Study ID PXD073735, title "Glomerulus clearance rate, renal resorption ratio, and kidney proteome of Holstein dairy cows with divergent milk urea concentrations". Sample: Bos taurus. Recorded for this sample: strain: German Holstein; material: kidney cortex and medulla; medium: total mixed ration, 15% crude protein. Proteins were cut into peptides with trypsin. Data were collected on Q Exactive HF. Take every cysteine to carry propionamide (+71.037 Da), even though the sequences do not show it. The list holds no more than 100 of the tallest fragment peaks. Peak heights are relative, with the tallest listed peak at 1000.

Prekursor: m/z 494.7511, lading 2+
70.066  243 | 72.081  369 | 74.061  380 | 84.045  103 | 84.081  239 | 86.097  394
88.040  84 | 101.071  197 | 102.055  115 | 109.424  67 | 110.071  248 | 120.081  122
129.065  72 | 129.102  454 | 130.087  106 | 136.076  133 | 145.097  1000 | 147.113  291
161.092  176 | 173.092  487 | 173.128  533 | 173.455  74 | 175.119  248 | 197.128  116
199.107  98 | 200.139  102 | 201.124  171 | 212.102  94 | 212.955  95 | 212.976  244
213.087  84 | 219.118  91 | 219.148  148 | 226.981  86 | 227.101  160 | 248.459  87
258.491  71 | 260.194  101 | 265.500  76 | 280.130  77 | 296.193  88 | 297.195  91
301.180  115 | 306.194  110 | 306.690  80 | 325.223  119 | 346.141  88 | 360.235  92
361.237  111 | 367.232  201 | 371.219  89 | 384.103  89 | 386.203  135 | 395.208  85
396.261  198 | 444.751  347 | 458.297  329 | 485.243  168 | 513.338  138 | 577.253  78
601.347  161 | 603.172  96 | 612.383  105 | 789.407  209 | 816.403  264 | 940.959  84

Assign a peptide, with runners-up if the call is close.
TADQDPTLK (0.95)

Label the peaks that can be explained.
mz,ion
147.113,y1
260.194,y2
458.297,y4
816.403,y7
173.092,b2
129.102,y1-H2O
130.087,y1-NH3
74.061,a1
145.097,a2
70.066,immonium P
84.045,immonium Q-NH3
84.081,immonium K-NH3
86.097,immonium L/I
88.040,immonium D
101.071,immonium Q

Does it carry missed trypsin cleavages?
The peptide contains none.